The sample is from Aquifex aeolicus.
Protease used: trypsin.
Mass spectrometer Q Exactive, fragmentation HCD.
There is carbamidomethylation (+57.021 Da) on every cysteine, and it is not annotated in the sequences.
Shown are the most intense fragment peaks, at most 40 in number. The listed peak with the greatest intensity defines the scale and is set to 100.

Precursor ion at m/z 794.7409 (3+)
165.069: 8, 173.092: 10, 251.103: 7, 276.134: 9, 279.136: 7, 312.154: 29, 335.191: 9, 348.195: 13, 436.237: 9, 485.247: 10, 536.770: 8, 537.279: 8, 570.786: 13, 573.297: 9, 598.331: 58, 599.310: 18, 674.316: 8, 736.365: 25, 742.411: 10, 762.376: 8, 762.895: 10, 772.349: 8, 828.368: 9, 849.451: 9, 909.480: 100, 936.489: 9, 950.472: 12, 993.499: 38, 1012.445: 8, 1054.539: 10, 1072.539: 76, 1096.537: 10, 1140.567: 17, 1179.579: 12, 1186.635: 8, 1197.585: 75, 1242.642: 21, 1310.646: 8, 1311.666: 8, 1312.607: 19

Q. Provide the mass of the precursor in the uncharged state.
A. That works out to 2381.201 Da: (m/z − 1.00728) × 3.

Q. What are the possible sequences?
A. RAQELPVDYIGFGSIYHTSTK (confident)

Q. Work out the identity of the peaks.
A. 335.191 = y3 +STK, 436.237 = y4 +T, 573.297 = y5 +H, 736.365 = y6 +Y, 849.451 = y7 +I, 936.489 = y8 +S, 993.499 = y9 +G, 1140.567 = y10 +F, 570.786 = y10++, 1197.585 = y11 +G, 485.247 = b4, 598.331 = b5 +L, 348.195 = b6++ +P, 909.480 = b8 +VD, 1072.539 = b9 +Y, 536.770 = b9++, 1242.642 = b11 +IG, 1179.579 = y11-H2O, 1054.539 = b9-H2O, 312.154 = int(PVD)

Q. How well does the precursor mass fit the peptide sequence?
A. A theoretical m/z of 794.7411 puts the error at -0.3 ppm.

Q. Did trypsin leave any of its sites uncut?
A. Missed after R1; count 1.

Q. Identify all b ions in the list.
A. b4, b5, b6, b8, b9 and b11.

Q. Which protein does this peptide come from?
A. Thiamine-phosphate synthase 1 (thiE1, O66833), residues 115 to 135.